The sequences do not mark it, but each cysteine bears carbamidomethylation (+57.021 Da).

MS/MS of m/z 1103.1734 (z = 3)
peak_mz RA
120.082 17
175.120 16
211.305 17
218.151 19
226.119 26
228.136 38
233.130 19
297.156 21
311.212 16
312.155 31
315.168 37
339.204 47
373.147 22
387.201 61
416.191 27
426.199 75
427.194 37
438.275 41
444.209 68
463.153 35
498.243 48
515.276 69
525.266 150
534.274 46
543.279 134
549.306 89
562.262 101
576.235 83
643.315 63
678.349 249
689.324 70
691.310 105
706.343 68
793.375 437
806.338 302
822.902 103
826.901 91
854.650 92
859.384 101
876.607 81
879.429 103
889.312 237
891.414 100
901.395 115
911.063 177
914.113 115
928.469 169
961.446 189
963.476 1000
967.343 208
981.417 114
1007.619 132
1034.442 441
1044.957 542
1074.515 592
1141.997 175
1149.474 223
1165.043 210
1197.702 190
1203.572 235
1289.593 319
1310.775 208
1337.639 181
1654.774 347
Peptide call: unidentified

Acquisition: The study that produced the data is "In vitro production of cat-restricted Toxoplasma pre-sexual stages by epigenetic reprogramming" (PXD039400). Organisms in this study: Homo sapiens and Toxoplasma gondii RH. Recorded for this sample: strain: RH AP2XII-1 mAID / AP2XI-2 mAID; material: infected human foreskin fibroblast cells; genotype: AP2XII-1 and AP2XI-2 conditional double knockdown (auxin-inducible degron); treatment: indole-3-acetic acid (AP2 depletion); time: 48 h; medium: DMEM with 10% fetal bovine serum. Proteolytic enzyme: trypsin. Instrument used: Q Exactive HF.